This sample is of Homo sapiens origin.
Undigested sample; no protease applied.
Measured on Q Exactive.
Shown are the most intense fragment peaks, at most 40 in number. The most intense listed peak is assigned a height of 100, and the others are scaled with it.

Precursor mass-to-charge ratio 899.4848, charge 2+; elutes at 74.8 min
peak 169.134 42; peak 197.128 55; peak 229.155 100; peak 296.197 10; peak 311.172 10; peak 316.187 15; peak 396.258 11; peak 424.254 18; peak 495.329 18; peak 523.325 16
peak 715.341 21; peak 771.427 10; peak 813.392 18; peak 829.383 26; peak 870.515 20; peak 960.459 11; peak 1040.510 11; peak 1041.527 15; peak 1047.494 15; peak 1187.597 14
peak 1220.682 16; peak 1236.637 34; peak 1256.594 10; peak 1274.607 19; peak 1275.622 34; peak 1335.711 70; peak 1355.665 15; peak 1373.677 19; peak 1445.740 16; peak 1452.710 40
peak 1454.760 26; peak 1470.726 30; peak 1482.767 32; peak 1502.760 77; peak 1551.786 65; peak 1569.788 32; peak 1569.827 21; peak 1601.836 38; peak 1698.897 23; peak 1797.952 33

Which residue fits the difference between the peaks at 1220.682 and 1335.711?
Difference 115.029, in line with aspartate (D) (residue mass 115.027).

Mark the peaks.
ion	m/z
a2	169.134
b2	197.128
y2	229.155
b3	296.197
int(PVGG)	311.172
y3	316.187
int(PVGGL)	424.254
a6	495.329
b6	523.325
y6	715.341
y7	829.383
b9	870.515
y9	1041.527
b12	1220.682
y11	1275.622
b13	1335.711
y13	1445.740
b14	1482.767
y14	1502.760
b15-H2O	1551.786
b15	1569.788
y15	1601.836
y16	1698.897
precursor	1797.952

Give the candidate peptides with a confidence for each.
  VPVGGLSFLVNHDFSPL (99%)

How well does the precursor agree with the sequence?
Calc. m/z 899.4803, error +5.0 ppm.

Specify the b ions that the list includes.
b2, b3, b6, b9, b12, b13, b14 and b15.

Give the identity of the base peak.
m/z 229.155 is assigned as y2, that is, the last 2 residues (PL), charge 1+.